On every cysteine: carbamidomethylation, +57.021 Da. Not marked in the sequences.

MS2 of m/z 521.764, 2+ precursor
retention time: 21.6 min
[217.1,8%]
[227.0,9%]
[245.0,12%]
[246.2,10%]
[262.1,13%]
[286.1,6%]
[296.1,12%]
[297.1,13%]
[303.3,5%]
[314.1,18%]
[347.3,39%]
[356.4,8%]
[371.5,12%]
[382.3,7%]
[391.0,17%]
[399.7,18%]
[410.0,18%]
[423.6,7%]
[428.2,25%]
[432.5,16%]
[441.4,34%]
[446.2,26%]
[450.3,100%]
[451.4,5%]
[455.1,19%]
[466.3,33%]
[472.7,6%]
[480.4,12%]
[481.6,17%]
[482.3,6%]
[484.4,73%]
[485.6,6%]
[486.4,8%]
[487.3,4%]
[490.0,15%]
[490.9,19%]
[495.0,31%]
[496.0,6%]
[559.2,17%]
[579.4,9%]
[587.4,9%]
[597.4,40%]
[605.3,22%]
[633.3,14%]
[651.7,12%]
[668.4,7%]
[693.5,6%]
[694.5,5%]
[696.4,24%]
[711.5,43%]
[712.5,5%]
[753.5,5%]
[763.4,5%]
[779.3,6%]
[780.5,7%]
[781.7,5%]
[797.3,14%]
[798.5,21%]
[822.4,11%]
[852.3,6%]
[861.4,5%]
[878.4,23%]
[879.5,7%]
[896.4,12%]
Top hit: [Formyl]-DTSNLHTVK [0.90]
Molecular formula: C43H71N13O17
Calculated mass: 1041.5091 Da
Peak assignments: 217.1 [a2], 227.0 [b2-H2O], 245.0 [b2], 314.1 [b3-H2O], 347.3 [y3], 356.4 [y6++], 428.2 [b4-H2O], 446.2 [b4], 450.3 [y8++], 484.4 [y4], 559.2 [b5], 579.4 [y5-H2O], 597.4 [y5], 693.5 [y6-H2O], 696.4 [b6], 711.5 [y6], 712.5 [y6 M+1], 779.3 [b7-H2O], 780.5 [y7-H2O], 797.3 [b7], 798.5 [y7], 878.4 [b8-H2O], 896.4 [b8]

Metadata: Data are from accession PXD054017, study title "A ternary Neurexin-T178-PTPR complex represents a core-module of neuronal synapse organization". The study covers Mus musculus and Rattus norvegicus. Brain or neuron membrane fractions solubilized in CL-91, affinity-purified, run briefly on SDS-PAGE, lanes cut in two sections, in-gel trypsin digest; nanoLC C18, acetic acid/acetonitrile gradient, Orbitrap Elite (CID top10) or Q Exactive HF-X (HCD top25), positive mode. Conditions of this sample: material: brain membrane fraction; treatment: affinity purification with anti-NRX1-3; method: Orbitrap Elite, CID top10. Digested with trypsin. The technique used to fragment the peptides was CID. Fragment tolerance: 0.5 m/z.